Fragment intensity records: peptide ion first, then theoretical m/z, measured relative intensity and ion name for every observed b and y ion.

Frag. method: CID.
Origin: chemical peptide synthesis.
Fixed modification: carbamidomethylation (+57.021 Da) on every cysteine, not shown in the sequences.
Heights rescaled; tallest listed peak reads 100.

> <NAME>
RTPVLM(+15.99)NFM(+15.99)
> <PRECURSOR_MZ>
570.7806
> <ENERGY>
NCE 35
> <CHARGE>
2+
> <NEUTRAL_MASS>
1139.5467
   Product m/z          Abund            Ion
--------------------------------------------
       166.053             15             y1
       258.156             33             b2
       313.122             40             y2
       355.209              2             b3
       357.702              2           b6++
       414.723              7           b7++
       427.165             39             y3
       454.277             91             b4
       488.258             60           b8++
       687.284             66             y5
       714.397             64             b6
       786.352              1             y6
       828.440             42             b7
       883.405             62             y7
       975.508            100             b8
END

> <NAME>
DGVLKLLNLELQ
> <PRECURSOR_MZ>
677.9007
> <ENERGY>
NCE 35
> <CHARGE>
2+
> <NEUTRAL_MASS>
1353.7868
   Product m/z          Abund            Ion
--------------------------------------------
       260.160             26             y2
       272.124              8             b3
       385.208              7             b4
       389.203             16             y3
       427.261              8           b8++
       483.803              8           b9++
       502.287             33             y4
       513.303              7             b5
       542.342              5           y9++
       548.324             15          b10++
       591.876              2          y10++
       604.866             13          b11++
       616.330             76             y5
       620.387              2          y11++
       626.387             16             b6
       729.414              9             y6
       739.471            100             b7
       842.498             14             y7
       853.514             41             b8
       966.598             57             b9
       970.593             12             y8
      1083.677             11             y9
      1095.641             57            b10
      1208.725             66            b11
END

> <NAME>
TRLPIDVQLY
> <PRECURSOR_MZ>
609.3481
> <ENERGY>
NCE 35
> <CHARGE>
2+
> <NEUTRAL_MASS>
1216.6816
   Product m/z          Abund            Ion
--------------------------------------------
       182.081              3             y1
       258.156              2             b2
       295.165             10             y2
       371.240              3             b3
       398.240              2           b7++
       423.224              9             y3
       462.269             17           b8++
       518.811            100           b9++
       522.292              2             y4
       581.377              7             b5
       637.319              2             y5
       696.404              4             b6
       795.472             19             b7
       847.456              3             y7
       923.531             21             b8
       960.540              4             y8
      1036.615              7             b9
END

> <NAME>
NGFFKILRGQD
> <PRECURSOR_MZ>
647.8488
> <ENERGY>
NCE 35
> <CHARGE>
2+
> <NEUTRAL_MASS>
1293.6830
   Product m/z          Abund            Ion
--------------------------------------------
       294.659              2           y5++
       319.140             65             b3
       410.739              3           b7++
       415.248              6           y7++
       466.208             11             b4
       475.226             36             y4
       488.782             38           y8++
       517.301             10           b9++
       562.317             33           y9++
       581.330             41          b10++
       588.310             81             y5
       590.827             46          y10++
       594.303             11             b5
       701.394            100             y6
       707.388             24             b6
       820.472             14             b7
       829.489             59             y7
       976.573             70             b8
      1033.594              3             b9
END

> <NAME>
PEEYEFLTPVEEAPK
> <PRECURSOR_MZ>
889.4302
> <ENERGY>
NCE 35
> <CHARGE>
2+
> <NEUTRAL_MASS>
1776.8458
   Product m/z          Abund            Ion
--------------------------------------------
       315.203              4             y3
       356.145             17             b3
       444.245              4             y4
       492.274              1           y9++
       519.209             17             b4
       573.288              6             y5
       630.330              8          y11++
       648.251             26             b5
       672.356              2             y6
       711.861              1          y12++
       769.409            100             y7
       776.383              3          y13++
       795.320             35             b6
       840.904              3          y14++
       870.457             93             y8
       908.404             24             b7
       983.541             54             y9
      1009.451             31             b8
      1106.504              1             b9
      1130.609             59            y10
      1205.573              4            b10
      1259.652             25            y11
      1334.615              3            b11
      1422.715             13            y12
      1463.658              4            b12
      1534.695              9            b13
      1551.758              8            y13
END

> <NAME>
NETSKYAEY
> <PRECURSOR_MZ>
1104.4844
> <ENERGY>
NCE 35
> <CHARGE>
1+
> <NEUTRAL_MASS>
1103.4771
   Product m/z          Abund            Ion
--------------------------------------------
       345.140              3             b3
       432.173              6             b4
       545.224              1             y4
       560.267             13             b5
       673.319             13             y5
       723.331             53             b6
       760.351             14             y6
       794.368             47             b7
       861.399             20             y7
       923.411            100             b8
       990.441              3             y8
END

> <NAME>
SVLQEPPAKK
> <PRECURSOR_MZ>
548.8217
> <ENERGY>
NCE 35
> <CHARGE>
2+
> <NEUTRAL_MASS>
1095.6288
   Product m/z          Abund            Ion
--------------------------------------------
       187.108             10             b2
       275.208              3             y2
       300.192              8             b3
       399.229              5           y7++
       428.250              5             b4
       443.298              4             y4
       455.771            100           y8++
       475.769              1           b9++
       505.306              5           y9++
       540.350             80             y5
       557.293              5             b5
       654.346              1             b6
       669.393             35             y6
       797.452             23             y7
       822.436              5             b8
       910.536             18             y8
       950.531              3             b9
END

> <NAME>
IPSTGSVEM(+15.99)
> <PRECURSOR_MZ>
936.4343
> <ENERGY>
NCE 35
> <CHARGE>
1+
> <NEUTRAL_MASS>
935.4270
   Product m/z          Abund            Ion
--------------------------------------------
       295.096              5             y2
       298.176              1             b3
       394.164              7             y3
       399.224              4             b4
       456.245             11             b5
       481.196              5             y4
       538.218             13             y5
       543.277             17             b6
       639.265             29             y6
       642.346             54             b7
       726.297             30             y7
       771.388            100             b8
       823.350             62             y8
END

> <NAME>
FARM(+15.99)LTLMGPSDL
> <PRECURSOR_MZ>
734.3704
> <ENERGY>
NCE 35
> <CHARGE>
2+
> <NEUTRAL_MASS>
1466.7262
   Product m/z          Abund            Ion
--------------------------------------------
       375.214              3             b3
       431.214             19             y4
       488.235             62             y5
       490.756              2           b8++
       522.249              2             b4
       567.794              2          b10++
       611.310              4          b11++
       619.276             43             y6
       625.318              3          y11++
       635.333             15             b5
       660.836              9          y12++
       668.823             39          b12++
       833.407             11             y8
       849.465             49             b7
       946.491              1             y9
       980.506            100             b8
      1037.527             29             b9
      1093.527              1            y10
END

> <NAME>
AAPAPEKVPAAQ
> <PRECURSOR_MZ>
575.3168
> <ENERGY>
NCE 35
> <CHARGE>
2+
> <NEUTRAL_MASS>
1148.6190
   Product m/z          Abund            Ion
--------------------------------------------
       240.134              3             b3
       311.171              5             b4
       386.203             10             y4
       420.235              9           y8++
       502.282              2          b11++
       504.280            100          y10++
       539.798              2          y11++
       764.430             11             b8
       839.462             22             y8
       932.520              2            b10
      1003.557              5            b11
END

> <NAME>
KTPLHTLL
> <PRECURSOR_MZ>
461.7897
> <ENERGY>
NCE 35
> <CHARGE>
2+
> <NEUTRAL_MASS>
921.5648
   Product m/z          Abund            Ion
--------------------------------------------
       230.150             15             b2
       245.186             11             y2
       289.176              2           b5++
       339.700             13           b6++
       346.234              6             y3
       347.218              7           y6++
       396.242            100           b7++
       397.742              3           y7++
       440.287             14             b4
       483.293             13             y4
       577.346             17             b5
       596.377              4             y5
       678.393             10             b6
       693.429             69             y6
       791.477              5             b7
       794.477             30             y7
END

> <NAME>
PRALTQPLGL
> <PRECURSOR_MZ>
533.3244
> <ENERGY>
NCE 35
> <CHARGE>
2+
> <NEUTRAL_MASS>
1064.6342
   Product m/z          Abund            Ion
--------------------------------------------
       189.123              4             y2
       254.161              3             b2
       302.207              2             y3
       325.198              2             b3
       334.198              5           b6++
       382.724             43           b7++
       399.260             75             y4
       438.282              8             b4
       439.266             46           b8++
       467.777             44           b9++
       527.319              1             y5
       539.330              5             b5
       628.366              3             y6
       667.389            100             b6
       812.488              2             y8
       877.525             16             b8
       934.547              4             b9
END

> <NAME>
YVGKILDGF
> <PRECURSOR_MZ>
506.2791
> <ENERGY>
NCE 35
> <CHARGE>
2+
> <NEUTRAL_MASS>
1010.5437
   Product m/z          Abund            Ion
--------------------------------------------
       166.086              3             y1
       223.108              2             y2
       263.139             25             b2
       320.160              3             b3
       338.135              3             y3
       423.740              3           b8++
       448.255              1             b4
       451.219              1             y4
       561.340              2             b5
       564.303              2             y5
       674.424              8             b6
       749.419            100             y7
       789.451              4             b7
       846.472              4             b8
       848.488              3             y8
END

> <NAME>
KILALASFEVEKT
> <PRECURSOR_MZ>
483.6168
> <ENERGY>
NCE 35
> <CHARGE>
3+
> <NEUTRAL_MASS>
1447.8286
   Product m/z          Abund            Ion
--------------------------------------------
       248.160              3             y2
       305.718              2           b6++
       349.234              3           b7++
       377.203              6             y3
       420.211              3           y7++
       422.768              2           b8++
       426.307              3             b4
       455.729              2           y8++
       476.271              6             y4
       536.824              4          b10++
       539.392              8             b5
       601.345              6          b11++
       605.314              6             y5
       610.429              8             b6
       665.392            100          b12++
       697.461              4             b7
       752.383              1             y6
       839.415              1             y7
       844.529              1             b8
      1201.683              2            b11
END